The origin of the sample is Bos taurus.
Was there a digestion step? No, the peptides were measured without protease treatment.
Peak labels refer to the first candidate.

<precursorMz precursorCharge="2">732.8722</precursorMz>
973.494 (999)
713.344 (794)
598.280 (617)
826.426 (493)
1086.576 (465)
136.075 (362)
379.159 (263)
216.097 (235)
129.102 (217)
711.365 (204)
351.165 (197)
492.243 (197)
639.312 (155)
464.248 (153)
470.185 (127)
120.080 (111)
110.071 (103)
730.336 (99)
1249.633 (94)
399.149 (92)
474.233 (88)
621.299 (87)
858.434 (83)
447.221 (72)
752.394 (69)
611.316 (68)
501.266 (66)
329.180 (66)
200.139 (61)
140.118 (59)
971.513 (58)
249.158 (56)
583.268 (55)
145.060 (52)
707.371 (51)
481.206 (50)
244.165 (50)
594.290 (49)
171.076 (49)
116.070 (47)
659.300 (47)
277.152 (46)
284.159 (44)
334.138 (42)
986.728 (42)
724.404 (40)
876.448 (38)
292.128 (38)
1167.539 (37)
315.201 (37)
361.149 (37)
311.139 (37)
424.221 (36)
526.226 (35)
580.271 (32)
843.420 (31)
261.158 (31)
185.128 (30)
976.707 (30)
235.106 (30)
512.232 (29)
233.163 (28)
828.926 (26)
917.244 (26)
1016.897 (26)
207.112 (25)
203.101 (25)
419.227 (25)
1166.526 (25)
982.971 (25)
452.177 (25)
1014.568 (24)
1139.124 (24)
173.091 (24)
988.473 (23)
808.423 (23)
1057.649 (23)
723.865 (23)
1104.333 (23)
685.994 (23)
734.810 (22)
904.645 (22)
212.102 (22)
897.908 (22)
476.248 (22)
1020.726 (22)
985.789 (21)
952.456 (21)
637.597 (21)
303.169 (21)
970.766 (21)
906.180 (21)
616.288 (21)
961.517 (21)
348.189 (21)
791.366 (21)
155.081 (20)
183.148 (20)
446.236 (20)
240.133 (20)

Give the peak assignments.
mz,ion
116.070,y1
244.165,y2
315.201,y3
501.266,y5
616.288,y6
713.344,y7
826.426,y8
973.494,y9
1086.576,y10
1249.633,y11
145.060,b2
216.097,b3
379.159,b4
492.243,b5
639.312,b6
752.394,b7
598.280,y6-H2O
808.423,y8-H2O
361.149,b4-H2O
474.233,b5-H2O
621.299,b6-H2O
351.165,a4
464.248,a5
611.316,a6
724.404,a7
723.865,p-H2O(2+)
200.139,int AK
207.112,int AY-CO
233.163,int LF-CO
235.106,int AY
249.158,int YL-CO
261.158,int LF
277.152,int YL
292.128,int GAY
329.180,int EAK
348.189,int AYL
399.149,int PDGE
424.221,int YLF
470.185,int PDGEA
120.080,imm(F)
136.075,imm(Y)

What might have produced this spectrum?
SGAYLFLPDGEAKP
Chance of being right: 99%

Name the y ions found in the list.
y1, y2, y3, y5, y6, y7, y8, y9, y10 and y11.

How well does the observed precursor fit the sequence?
Error in ppm: +0.1 (calculated m/z 732.8721).